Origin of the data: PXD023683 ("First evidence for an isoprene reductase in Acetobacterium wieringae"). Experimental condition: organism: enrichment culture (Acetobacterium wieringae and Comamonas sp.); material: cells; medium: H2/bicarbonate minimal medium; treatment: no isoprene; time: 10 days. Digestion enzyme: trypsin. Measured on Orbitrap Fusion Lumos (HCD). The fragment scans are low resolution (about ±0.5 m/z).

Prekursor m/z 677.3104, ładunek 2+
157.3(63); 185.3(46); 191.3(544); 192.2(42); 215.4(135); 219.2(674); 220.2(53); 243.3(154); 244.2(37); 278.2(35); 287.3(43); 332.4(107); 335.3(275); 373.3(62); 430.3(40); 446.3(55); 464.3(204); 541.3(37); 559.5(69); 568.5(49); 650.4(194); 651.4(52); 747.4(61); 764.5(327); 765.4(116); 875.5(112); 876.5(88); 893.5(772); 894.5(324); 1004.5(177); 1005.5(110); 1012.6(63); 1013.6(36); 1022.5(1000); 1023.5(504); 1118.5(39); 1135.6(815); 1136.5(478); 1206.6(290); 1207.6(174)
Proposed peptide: FALEENWEGMK [confident]
Molecular formula: C61H88N14O19S
Calculated mass: 1352.6071 Da
Cleavages seen: 9 of 10
Order taken from the database: M10-K11
Peak identities: {"a(2)": 191.3, "b(2)": 219.2, "y(2)": 278.2, "b(3)": 332.4, "y(3)": 335.3, "y(4)-H2O": 446.3, "y(4)": 464.3, "y(9)-H2O(2+)": 559.5, "y(9)(2+)": 568.5, "y(5)": 650.4, "y(5) 13C": 651.4, "y(6)-NH3": 747.4, "y(6)": 764.5, "y(6) 13C": 765.4, "y(7)-H2O": 875.5, "y(7)": 893.5, "y(7) 13C": 894.5, "y(8)-H2O": 1004.5, "y(8)": 1022.5, "y(8) 13C": 1023.5, "y(9)-NH3": 1118.5, "y(9)": 1135.6, "y(9) 13C": 1136.5, "y(10)": 1206.6}